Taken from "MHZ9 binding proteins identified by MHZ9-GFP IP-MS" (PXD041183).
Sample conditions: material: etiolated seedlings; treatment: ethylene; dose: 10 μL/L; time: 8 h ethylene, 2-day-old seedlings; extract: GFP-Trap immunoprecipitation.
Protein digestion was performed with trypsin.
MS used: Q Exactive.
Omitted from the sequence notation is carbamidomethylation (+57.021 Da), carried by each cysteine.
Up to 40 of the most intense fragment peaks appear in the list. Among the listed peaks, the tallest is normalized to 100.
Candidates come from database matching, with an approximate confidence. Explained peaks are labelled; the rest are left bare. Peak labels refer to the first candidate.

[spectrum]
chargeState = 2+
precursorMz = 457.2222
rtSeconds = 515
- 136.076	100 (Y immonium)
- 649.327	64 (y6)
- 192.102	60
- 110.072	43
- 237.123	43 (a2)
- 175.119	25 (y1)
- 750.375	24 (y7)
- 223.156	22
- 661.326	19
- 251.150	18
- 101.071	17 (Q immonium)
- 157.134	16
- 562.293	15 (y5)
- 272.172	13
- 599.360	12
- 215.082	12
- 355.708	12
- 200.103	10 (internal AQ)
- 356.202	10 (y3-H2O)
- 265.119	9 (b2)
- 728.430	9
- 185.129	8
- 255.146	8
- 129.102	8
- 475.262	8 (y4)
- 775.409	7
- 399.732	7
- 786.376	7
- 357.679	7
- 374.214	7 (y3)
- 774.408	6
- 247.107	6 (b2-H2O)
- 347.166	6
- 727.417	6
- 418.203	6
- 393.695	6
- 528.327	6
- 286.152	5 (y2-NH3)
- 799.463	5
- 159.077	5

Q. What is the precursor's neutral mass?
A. Evaluating 2 × (m/z − 1.00728) gives 912.430 Da.

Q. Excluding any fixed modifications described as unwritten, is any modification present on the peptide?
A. No.

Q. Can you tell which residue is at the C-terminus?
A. It is arginine (R).

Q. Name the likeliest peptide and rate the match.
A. YTSSTAQR - confident

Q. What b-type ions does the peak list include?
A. b2.